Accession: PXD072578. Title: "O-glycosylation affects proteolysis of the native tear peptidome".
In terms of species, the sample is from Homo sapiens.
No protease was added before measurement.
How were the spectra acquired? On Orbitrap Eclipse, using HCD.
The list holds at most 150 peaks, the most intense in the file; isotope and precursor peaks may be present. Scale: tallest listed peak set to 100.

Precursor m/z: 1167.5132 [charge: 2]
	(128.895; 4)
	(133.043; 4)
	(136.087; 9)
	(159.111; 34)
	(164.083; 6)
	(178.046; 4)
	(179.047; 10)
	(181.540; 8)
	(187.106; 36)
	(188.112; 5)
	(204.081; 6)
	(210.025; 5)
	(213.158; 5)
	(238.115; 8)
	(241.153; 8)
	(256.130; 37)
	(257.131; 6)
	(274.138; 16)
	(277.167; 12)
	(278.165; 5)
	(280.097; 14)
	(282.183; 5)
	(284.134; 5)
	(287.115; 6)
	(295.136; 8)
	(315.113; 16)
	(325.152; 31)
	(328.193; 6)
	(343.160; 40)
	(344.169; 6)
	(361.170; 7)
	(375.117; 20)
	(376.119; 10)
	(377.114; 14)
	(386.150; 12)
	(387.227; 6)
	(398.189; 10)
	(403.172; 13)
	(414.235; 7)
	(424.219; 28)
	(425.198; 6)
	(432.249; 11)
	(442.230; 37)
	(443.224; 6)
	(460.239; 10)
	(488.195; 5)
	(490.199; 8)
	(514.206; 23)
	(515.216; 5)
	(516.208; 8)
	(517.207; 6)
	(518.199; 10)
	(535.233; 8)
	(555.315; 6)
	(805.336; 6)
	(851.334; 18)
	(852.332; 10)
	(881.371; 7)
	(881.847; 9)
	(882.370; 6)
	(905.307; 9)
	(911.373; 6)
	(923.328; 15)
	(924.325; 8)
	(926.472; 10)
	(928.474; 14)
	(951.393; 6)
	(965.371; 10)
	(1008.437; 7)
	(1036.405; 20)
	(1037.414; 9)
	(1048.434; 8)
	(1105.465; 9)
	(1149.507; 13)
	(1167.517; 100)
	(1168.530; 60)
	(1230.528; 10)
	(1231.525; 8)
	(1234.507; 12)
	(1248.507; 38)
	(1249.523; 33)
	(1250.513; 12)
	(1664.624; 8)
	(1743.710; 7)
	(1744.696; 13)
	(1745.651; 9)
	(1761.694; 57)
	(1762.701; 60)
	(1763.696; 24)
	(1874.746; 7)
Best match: SVSSVLPGC[Carbamidomethyl]AQPWNHGETFTC[Carbamidomethyl]
Assignment confidence: secure
Close rivals: none close
Mods: carbamidomethylation on C9 and carbamidomethylation on C21; Calculated monoisotopic mass: 2333.0205 Da; Matched intensity: 51%; Cleavages seen: 11 of 20; Residues whose order the peaks leave open: S1-V2, G8-Q11, P12-W13, H15-F19
Peak identities: 179.047 (y1) | 280.097 (y2) | 851.334 (y7) | 965.371 (y8) | 1248.507 (y10) | 1664.624 (y14) | 1761.694 (y15) | 187.106 (b2) | 274.138 (b3) | 361.170 (b4) | 460.239 (b5) | 1743.710 (y15-H2O) | 1744.696 (y15-NH3) | 256.130 (b3-H2O) | 343.160 (b4-H2O) | 442.230 (b5-H2O) | 555.315 (b6-H2O) | 159.111 (a2) | 1167.517 (parent(2+)) | 213.158 (internal-VL) | 315.113 (internal-PGC[Carbamidomethyl]) | 386.150 (internal-PGC[Carbamidomethyl]A) | 514.206 (internal-PGC[Carbamidomethyl]AQ) | 133.043 (immonium C(cam)) | 188.112 (b2+i) | 257.131 (b3-H2O+i) | 852.332 (y7+i) | 1762.701 (y15+i) | 1763.696 (y15+2i)